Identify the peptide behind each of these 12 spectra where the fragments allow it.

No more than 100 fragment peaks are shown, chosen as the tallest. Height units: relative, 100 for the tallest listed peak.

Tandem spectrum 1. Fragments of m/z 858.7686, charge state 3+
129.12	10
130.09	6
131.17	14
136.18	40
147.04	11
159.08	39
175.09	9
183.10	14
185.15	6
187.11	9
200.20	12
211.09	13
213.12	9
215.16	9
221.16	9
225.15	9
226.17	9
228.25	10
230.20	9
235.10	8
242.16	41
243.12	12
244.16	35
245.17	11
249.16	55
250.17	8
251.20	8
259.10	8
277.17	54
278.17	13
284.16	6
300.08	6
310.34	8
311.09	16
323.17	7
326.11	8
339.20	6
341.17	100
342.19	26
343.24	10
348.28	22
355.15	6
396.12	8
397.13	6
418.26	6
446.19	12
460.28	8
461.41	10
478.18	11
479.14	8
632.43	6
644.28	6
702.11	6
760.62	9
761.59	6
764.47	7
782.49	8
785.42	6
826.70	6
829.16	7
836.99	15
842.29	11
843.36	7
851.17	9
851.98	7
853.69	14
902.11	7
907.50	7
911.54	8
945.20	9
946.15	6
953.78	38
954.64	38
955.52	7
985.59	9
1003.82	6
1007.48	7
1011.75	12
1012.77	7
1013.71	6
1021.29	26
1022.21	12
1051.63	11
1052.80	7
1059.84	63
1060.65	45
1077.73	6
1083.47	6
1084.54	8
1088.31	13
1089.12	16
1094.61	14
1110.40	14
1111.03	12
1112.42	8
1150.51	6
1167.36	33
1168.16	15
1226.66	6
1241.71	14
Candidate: LQITPDSNGEQ(deam)FSALIQREPSSR, probability 0.50; LQITPDSNGEQFSALIQ(deam)REPSSR, probability 0.20; LQITPDSN(deam)GEQFSALIQREPSSR, probability 0.10; something else, probability 0.20
Localization is not certain.
Assigned peaks for the first candidate: [(1059.84, "y19++"), (277.17, "b5++"), (242.16, "b2"), (953.78, "y17++"), (244.16, "y2-H2O"), (1167.36, "y21++"), (1110.40, "y20++"), (853.69, "y15++"), (1011.75, "y18++"), (446.19, "y4"), (760.62, "y13++"), (225.15, "b2-NH3"), (175.09, "y1"), (355.15, "b3"), (1226.66, "y11-NH3")]

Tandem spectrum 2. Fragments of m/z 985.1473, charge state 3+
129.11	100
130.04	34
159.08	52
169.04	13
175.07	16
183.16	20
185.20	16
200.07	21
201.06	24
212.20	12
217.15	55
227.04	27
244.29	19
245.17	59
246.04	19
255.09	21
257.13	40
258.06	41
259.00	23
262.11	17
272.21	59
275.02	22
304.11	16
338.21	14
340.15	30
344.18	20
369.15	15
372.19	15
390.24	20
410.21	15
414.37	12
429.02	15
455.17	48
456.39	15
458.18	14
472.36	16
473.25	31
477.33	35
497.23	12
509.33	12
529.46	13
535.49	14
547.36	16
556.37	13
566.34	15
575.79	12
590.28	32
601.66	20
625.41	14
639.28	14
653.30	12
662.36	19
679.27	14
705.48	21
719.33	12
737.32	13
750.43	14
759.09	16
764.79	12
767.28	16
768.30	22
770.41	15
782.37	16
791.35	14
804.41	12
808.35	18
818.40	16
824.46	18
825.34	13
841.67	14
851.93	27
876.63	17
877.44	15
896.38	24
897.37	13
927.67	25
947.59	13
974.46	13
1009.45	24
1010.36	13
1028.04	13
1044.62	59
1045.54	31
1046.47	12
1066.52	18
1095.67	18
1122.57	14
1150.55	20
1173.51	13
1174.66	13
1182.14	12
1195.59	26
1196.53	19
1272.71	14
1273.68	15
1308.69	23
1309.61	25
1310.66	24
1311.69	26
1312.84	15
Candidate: WINAGHEEEELKPFVEPELDISDQK via the M+1 peak, probability 0.99
Assigned peaks: [(129.11, "y1-H2O"), (1044.62, "y9"), (272.21, "a2"), (159.08, "immonium W"), (257.13, "y2-H2O"), (477.33, "y4"), (590.28, "y5"), (1045.54, "y9 iso1"), (340.15, "b6++"), (1195.59, "b10"), (1308.69, "b11"), (705.48, "y6"), (390.24, "y3"), (1196.53, "b10 iso1"), (662.36, "b6-NH3"), (1066.52, "b9"), (808.35, "b7"), (818.40, "y7"), (1272.71, "y11"), (679.27, "b6"), (1173.51, "y10"), (947.59, "y8"), (414.37, "b3"), (1182.14, "b20++")]

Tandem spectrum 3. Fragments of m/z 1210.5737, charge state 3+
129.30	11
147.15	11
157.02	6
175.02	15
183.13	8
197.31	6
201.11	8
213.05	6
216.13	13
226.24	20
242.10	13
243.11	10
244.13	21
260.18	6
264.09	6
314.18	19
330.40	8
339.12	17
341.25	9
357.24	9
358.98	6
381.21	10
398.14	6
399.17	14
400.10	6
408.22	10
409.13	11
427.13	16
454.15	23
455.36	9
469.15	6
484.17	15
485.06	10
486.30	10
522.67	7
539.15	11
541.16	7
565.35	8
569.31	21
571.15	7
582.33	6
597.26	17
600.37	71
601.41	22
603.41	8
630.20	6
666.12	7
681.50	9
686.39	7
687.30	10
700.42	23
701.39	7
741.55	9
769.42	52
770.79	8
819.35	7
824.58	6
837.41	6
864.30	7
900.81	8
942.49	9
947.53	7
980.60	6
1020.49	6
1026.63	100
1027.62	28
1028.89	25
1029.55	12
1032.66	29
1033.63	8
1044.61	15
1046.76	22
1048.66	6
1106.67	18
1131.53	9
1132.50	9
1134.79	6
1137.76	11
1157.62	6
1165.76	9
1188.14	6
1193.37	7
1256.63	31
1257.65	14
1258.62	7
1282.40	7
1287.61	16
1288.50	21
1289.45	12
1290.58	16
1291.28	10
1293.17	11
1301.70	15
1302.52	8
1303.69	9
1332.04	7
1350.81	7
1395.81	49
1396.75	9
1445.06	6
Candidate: SDSHGLGSSLTDSSSPGVGASC(cam)RPSSQPIMSQN(deam)LPK, probability 0.45; SDSHGLGSSLTDSSSPGVGASC(cam)RPSSQPIMSQNLPK via the M+1 peak, probability 0.30; SDSHGLGSSLTDSSSPGVGASC(cam)RPSSQPIMSQ(deam)NLPK, probability 0.05; something else, probability 0.20
Deamidation and a 13C precursor both add about 1 Da.
Assigned peaks for the first candidate: [(600.37, "y5"), (601.41, "y5 iso1"), (569.31, "a6"), (244.13, "y2"), (226.24, "y2-H2O"), (1106.67, "y21++"), (597.26, "b6"), (427.13, "b4"), (484.17, "b5"), (1301.70, "b27++"), (175.02, "a2"), (399.17, "a4"), (1029.55, "y19++"), (147.15, "y1"), (409.13, "b4-H2O"), (687.30, "y6"), (357.24, "y3"), (900.81, "b20++ or b28+++"), (1020.49, "y19-H2O++"), (582.33, "y5-H2O"), (1157.62, "b12")]

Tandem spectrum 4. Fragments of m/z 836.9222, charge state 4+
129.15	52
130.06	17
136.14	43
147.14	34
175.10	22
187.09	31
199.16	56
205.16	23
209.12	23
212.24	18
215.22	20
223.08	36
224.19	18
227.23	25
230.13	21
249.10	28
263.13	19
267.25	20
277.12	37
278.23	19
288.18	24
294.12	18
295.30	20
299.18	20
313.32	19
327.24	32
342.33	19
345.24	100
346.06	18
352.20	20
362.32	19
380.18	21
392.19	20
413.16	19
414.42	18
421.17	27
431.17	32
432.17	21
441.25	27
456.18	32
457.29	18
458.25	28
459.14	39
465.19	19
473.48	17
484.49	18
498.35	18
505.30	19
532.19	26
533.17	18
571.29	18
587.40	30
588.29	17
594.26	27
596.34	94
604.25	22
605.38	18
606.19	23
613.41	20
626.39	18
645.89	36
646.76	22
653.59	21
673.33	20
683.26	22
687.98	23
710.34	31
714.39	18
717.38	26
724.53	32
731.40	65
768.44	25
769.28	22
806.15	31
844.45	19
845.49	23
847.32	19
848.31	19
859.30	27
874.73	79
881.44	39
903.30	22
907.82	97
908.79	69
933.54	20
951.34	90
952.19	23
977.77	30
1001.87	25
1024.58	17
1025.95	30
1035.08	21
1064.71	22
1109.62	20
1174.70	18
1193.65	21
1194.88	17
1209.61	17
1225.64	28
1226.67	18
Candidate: EPSYFEIPTKEFQPPSQIAESTIHEIPTK via the M+1 peak, probability 0.90; EPSYFEIPTKEFQPPSQ(deam)IAESTIHEIPTK, probability 0.05
Deamidation and a 13C precursor both add about 1 Da.
Assigned peaks for the first candidate: [(345.24, "y3"), (907.82, "y24+++"), (874.73, "y16++"), (199.16, "a2"), (129.15, "y1-H2O"), (136.14, "immonium Y"), (459.14, "b4-H2O"), (147.14, "y1"), (724.53, "y6"), (587.40, "y5"), (458.25, "y4"), (1225.64, "y11"), (227.23, "b2"), (209.12, "b2-H2O"), (1064.71, "b9"), (1226.67, "y11 iso1"), (1174.70, "b10-H2O")]

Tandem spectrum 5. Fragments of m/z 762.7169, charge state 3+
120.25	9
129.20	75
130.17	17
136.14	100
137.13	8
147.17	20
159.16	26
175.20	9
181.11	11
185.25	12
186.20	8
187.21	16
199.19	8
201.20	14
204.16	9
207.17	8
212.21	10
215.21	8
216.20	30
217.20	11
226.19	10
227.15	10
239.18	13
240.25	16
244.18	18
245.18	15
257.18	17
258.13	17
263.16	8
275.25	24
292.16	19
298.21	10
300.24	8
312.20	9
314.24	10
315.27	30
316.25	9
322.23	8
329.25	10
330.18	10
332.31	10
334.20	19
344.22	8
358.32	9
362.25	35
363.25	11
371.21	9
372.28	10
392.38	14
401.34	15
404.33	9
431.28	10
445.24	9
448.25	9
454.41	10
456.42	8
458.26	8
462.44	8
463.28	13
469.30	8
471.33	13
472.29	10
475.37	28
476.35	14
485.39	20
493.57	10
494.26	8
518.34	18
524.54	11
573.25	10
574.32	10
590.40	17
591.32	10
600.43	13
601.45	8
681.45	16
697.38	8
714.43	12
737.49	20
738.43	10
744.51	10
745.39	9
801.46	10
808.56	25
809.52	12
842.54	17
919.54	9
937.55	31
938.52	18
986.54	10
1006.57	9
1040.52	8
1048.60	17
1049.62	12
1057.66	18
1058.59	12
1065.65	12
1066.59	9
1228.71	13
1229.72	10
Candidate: KQTIENSQGAYQEAFDISKK via the M+1 peak, probability 0.85; something else, probability 0.15
Assigned peaks: [(136.14, "immonium Y"), (129.20, "y1-H2O or b2++"), (362.25, "y3"), (937.55, "y8"), (475.37, "y4"), (808.56, "y7"), (275.25, "y2"), (147.17, "y1"), (737.49, "y6"), (938.52, "y8 iso1"), (1057.66, "b10"), (257.18, "b2"), (590.40, "y5"), (1048.60, "y9-NH3"), (401.34, "b7++"), (471.33, "b4"), (1228.71, "y10"), (600.43, "b5"), (239.18, "b2-H2O"), (1058.59, "b10 iso1"), (714.43, "b6"), (1049.62, "y9-NH3 iso1"), (809.52, "y7 iso1"), (1065.65, "y9"), (363.25, "y3 iso1"), (986.54, "b9"), (801.46, "b7"), (1229.72, "y10 iso1"), (738.43, "y6 iso1"), (919.54, "y8-H2O"), (358.32, "b3"), (1066.59, "y9 iso1"), (697.38, "b6-NH3"), (456.42, "b8-H2O++"), (458.26, "y4-NH3"), (469.30, "y8++")]

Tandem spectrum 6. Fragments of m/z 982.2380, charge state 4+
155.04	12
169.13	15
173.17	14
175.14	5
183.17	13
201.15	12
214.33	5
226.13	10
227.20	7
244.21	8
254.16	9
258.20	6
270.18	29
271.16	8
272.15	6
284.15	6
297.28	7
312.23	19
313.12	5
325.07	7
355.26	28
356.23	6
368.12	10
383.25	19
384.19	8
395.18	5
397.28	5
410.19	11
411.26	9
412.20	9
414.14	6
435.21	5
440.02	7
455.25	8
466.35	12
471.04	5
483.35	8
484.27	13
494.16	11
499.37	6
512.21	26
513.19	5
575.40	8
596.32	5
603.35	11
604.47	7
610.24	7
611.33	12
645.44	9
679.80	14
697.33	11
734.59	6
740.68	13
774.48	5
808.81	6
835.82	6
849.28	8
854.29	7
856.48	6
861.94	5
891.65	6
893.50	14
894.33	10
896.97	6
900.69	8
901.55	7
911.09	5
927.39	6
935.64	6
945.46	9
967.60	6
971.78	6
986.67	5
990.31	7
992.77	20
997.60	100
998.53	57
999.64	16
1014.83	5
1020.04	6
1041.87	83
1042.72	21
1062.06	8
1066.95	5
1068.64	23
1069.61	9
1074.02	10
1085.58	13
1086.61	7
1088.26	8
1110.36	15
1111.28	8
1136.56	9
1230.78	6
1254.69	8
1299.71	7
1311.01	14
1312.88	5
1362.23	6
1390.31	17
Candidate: SLSLEVGGEPVGT(ph)SGSGLHPPSLAHPGAWAPGPTPYLPR, probability 0.30; SLS(ph)LEVGGEPVGTSGSGLHPPSLAHPGAWAPGPTPYLPR, probability 0.15; SLSLEVGGEPVGTS(ph)GSGLHPPSLAHPGAWAPGPTPYLPR, probability 0.15; SLSLEVGGEPVGTSGS(ph)GLHPPSLAHPGAWAPGPTPYLPR, probability 0.10; something else, probability 0.30
Localization is not certain.
Assigned peaks for the first candidate: [(997.60, "y9"), (1041.87, "y20++"), (998.53, "y9 iso1"), (270.18, "b3-H2O"), (512.21, "b5-H2O"), (1068.64, "y10 or b11"), (383.25, "b4-H2O"), (1110.36, "y21++"), (1311.01, "y26++"), (173.17, "a2"), (740.68, "y14++ or y21+++"), (183.17, "b2-H2O"), (611.33, "b6-H2O"), (201.15, "b2"), (254.16, "y2-H2O"), (645.44, "y5"), (1254.69, "y11"), (900.69, "y8"), (499.37, "y9++"), (1020.04, "b21++"), (1014.83, "b22-H3PO4++"), (175.14, "y1"), (513.19, "b5-H2O iso1")]

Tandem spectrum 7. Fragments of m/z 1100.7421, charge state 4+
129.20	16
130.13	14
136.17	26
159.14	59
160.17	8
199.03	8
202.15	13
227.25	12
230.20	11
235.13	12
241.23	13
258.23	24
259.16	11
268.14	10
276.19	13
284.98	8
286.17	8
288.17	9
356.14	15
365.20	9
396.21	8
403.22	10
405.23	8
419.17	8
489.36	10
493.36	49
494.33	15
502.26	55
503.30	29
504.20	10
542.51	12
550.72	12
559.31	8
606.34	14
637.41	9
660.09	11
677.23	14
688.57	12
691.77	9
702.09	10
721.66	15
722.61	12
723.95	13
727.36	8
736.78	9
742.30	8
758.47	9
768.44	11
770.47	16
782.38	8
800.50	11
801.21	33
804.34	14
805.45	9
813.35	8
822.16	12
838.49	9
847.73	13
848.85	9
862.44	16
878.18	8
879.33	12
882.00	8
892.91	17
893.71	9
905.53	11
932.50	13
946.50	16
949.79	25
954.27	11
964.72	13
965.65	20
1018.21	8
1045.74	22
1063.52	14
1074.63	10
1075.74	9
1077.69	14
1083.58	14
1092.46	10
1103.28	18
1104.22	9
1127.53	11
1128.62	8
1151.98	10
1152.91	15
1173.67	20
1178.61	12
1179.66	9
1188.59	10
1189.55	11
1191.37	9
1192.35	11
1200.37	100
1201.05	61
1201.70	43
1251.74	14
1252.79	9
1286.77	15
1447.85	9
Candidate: NSTSDDDSGC(cam)ALEEYAWVPPGLKPEQVHQYYSC(cam)LPEEK via the M+1 peak, probability 0.85; something else, probability 0.15
Assigned peaks: [(1200.37, "y20++"), (159.14, "immonium W"), (502.26, "y4"), (136.17, "immonium Y"), (1103.28, "y18++"), (862.44, "y7"), (804.34, "b8-H2O"), (202.15, "b2"), (276.19, "y2"), (822.16, "b8"), (879.33, "b9"), (1188.59, "y9"), (1018.21, "y16++"), (405.23, "y3")]

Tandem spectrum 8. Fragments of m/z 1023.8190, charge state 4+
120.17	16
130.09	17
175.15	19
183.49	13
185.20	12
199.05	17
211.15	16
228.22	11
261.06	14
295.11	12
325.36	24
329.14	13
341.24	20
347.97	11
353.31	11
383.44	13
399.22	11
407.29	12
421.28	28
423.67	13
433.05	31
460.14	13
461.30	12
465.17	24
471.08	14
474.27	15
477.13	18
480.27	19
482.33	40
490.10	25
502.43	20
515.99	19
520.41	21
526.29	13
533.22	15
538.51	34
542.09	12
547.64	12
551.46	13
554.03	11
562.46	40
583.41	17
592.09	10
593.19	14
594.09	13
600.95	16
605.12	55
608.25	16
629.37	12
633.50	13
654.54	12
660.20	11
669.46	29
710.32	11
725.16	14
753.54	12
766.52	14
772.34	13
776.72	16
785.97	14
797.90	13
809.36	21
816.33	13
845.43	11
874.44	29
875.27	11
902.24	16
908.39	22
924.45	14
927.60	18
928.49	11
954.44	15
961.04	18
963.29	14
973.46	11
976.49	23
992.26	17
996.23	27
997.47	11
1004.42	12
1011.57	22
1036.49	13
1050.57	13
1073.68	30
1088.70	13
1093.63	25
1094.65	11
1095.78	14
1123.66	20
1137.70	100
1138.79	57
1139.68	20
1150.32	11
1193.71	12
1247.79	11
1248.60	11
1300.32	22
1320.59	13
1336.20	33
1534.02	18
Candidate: NTPPLQDPLFLAIPPPVSSSSSTSPPLLVPLSSVATPPLR via the M+2 peak, probability 0.90
Assigned peaks: [(1137.70, "y11"), (1138.79, "y11 iso1"), (562.46, "b10++"), (482.33, "y4"), (1336.20, "y27++"), (976.49, "b9"), (1123.66, "b10 or b22++"), (175.15, "y1"), (927.60, "y9"), (583.41, "y5"), (199.05, "b2-NH3"), (120.17, "immonium F"), (766.52, "b7"), (1036.49, "b20++"), (654.54, "y6"), (753.54, "y7"), (295.11, "b3-H2O"), (845.43, "b8-H2O"), (928.49, "y9 iso1")]

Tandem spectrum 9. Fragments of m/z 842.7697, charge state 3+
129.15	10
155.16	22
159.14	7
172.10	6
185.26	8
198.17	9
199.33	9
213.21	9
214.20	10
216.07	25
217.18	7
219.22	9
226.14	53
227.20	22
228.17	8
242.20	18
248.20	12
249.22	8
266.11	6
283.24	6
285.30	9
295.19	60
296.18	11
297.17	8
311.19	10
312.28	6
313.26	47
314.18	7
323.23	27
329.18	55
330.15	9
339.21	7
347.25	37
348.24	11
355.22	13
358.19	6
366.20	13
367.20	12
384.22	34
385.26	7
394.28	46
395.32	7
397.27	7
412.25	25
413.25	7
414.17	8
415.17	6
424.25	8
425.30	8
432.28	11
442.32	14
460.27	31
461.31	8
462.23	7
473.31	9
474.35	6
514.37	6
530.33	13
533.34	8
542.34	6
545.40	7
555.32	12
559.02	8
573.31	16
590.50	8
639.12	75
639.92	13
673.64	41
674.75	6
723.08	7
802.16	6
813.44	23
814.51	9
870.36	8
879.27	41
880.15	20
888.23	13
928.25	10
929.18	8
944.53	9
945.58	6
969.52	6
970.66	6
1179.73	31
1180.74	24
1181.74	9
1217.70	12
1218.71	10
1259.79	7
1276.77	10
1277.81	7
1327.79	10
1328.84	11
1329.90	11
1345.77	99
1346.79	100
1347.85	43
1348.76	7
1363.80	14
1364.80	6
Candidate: MSQLLVPGASVPS(ph)PLRPWGPQTK, probability 0.60; MSQLLVPGAS(ph)VPSPLRPWGPQTK, probability 0.30
Localization is not certain.
Assigned peaks for the first candidate: [(1346.79, "y11 or b14-H3PO4"), (1345.77, "y12-H3PO4"), (329.18, "b3-H2O"), (879.27, "y17-H3PO4++ or y16++"), (347.25, "b3"), (460.27, "b4"), (1179.73, "y10"), (813.44, "y7"), (573.31, "b5"), (442.32, "b4-H2O"), (530.33, "y5"), (248.20, "y2"), (555.32, "b5-H2O"), (432.28, "a4"), (129.15, "y1-H2O"), (928.25, "y17++"), (814.51, "y7 iso1"), (473.31, "y4"), (219.22, "b2"), (590.50, "y10++"), (461.31, "b4 iso1"), (159.14, "immonium W"), (545.40, "a5"), (358.19, "y3-H2O"), (802.16, "y15-H3PO4++"), (969.52, "y8")]

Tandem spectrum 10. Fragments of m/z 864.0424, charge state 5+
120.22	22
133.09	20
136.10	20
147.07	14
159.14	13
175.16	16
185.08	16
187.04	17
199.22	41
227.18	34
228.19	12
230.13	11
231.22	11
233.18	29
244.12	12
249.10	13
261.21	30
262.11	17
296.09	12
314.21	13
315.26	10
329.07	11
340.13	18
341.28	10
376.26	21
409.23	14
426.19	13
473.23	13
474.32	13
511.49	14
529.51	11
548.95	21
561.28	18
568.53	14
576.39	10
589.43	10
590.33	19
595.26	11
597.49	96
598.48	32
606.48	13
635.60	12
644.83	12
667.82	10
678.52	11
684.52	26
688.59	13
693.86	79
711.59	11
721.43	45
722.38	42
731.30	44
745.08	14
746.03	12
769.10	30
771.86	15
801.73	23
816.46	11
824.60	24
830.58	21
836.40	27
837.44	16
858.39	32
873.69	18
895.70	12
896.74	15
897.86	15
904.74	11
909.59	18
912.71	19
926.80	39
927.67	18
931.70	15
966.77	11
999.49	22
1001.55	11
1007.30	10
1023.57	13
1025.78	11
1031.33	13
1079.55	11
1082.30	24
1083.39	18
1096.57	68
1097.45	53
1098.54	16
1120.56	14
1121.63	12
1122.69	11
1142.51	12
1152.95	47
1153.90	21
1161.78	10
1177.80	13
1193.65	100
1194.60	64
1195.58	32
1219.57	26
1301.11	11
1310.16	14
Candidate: IFLHGNNLNSLHQLIHPEILPSEFGGMLPPYDMGTWAR via the M+1 peak, probability 0.85; IFLHGNNLNSLHQ(deam)LIHPEILPSEFGGMLPPYDMGTWAR, probability 0.05
Deamidation and a 13C precursor both add about 1 Da.
Assigned peaks for the first candidate: [(1193.65, "y10"), (597.49, "y10++"), (1096.57, "y9"), (1194.60, "y10 iso1"), (1097.45, "y9 iso1"), (1152.95, "b20++"), (721.43, "y6"), (731.30, "b19+++"), (926.80, "b16++"), (858.39, "b15++"), (769.10, "b20+++"), (261.21, "b2"), (836.40, "y7"), (801.73, "b14++"), (999.49, "y8"), (120.22, "immonium F"), (548.95, "y9++"), (136.10, "immonium Y"), (590.33, "y5"), (909.59, "b8"), (175.16, "y1"), (837.44, "y7 iso1"), (745.08, "b13++"), (1023.57, "b9"), (159.14, "immonium W"), (1301.11, "y23++"), (1079.55, "y9-NH3")]

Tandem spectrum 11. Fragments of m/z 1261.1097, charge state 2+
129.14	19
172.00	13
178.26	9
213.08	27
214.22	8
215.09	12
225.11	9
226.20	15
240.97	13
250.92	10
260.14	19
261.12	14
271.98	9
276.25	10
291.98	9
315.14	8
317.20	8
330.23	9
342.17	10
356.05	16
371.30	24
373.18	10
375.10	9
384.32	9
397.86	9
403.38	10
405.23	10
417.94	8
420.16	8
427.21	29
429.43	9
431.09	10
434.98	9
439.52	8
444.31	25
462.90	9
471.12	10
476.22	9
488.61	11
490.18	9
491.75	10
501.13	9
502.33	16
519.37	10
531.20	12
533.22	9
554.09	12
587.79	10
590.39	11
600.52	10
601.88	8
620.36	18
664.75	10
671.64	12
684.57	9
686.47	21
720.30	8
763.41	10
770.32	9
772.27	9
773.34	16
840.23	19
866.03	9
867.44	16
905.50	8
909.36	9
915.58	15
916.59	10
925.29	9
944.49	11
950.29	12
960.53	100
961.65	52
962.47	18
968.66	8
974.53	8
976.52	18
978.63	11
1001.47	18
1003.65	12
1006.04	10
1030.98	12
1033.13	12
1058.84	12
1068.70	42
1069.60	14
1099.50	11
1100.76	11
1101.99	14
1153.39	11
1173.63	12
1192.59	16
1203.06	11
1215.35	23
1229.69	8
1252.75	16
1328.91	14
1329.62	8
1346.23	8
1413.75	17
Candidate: GNVRPFPVTMTGAIC(cam)EQC(cam)GGQIK via the M+1 peak, probability 0.99
Assigned peaks: [(427.21, "b4"), (260.14, "y2"), (867.44, "b8"), (502.33, "y5"), (1192.59, "y10"), (773.34, "y7-NH3"), (172.00, "b2"), (1099.50, "b10")]

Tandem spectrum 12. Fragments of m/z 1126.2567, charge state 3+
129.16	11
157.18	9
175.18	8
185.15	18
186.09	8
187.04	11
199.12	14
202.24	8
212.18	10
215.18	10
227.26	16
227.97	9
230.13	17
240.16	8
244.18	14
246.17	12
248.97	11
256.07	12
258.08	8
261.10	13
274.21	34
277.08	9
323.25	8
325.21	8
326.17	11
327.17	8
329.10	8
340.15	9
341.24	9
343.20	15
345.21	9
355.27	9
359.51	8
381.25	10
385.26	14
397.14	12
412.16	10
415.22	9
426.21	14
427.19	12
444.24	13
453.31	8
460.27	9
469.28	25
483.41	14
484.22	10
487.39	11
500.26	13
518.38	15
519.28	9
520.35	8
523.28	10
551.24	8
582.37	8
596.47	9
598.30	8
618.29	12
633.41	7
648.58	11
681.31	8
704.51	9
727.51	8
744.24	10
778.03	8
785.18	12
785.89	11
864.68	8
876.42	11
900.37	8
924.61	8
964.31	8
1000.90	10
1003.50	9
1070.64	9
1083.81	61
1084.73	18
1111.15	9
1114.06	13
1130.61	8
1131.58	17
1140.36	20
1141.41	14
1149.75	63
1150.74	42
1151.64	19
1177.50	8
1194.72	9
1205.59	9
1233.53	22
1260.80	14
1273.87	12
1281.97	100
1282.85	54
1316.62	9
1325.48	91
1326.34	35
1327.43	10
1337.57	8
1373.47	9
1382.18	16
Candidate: ALAEQTISPGELPAATAGEPSASRPNFVIPEVR via the M+1 peak, probability 0.95
Assigned peaks: [(1281.97, "y25++"), (1325.48, "y26++"), (1083.81, "y21++"), (274.21, "y2"), (1233.53, "y24++"), (1140.36, "y22++"), (185.15, "b2"), (1382.18, "b28++ or y27++"), (385.26, "b4"), (500.26, "y4"), (785.18, "y14++"), (256.07, "b3 or y2-H2O"), (487.39, "y8++"), (157.18, "a2 or y1-H2O"), (1070.64, "y9"), (727.51, "b7"), (202.24, "y3++"), (964.31, "y18++"), (175.18, "y1")]

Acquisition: The sample was taken from Rattus norvegicus. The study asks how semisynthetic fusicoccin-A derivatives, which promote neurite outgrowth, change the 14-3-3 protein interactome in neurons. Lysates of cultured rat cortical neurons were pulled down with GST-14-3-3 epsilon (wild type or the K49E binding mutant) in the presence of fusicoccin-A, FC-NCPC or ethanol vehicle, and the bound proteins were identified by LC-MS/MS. Peptides were produced with trypsin as the protease. These spectra were measured on Orbitrap Fusion. Fragment masses are of low resolution, good to about 0.5 m/z.